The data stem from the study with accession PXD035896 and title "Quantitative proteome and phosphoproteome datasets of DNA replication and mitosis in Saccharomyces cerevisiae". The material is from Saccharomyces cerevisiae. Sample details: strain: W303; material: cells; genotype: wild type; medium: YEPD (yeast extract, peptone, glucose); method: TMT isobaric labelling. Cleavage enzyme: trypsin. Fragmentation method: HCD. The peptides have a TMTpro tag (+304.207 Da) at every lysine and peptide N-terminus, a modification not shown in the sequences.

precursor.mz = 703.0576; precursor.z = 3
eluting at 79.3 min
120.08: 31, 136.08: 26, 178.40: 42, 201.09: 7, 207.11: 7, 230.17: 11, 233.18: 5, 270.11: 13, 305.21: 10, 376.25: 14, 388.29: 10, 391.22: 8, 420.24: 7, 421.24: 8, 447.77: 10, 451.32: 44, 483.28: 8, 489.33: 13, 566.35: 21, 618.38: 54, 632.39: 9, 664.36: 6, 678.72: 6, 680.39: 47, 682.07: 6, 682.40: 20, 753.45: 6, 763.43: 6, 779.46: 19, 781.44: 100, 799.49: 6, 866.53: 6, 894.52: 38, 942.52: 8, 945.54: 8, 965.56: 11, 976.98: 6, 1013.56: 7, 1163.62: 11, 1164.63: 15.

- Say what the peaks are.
  451.32	y1 +K
566.35	y2 +D
680.39	y3 +N
779.46	y4 +V
1013.56	y6 +SF
376.25	b1 +A
489.33	b2 +I
618.38	b3 +E
781.44	b4 +Y
894.52	b5 +I
965.56	b6 +A
763.43	b4-H2O
1163.62	b8-H2O
753.45	a4
866.53	a5
201.09	int. AE
120.08	Imm-F
136.08	Imm-Y
305.21	cleaved tag
1164.63	b8-H2O+i

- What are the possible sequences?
  AIEYIAESFVNDK
Reliability: firm
Other contenders: none in contention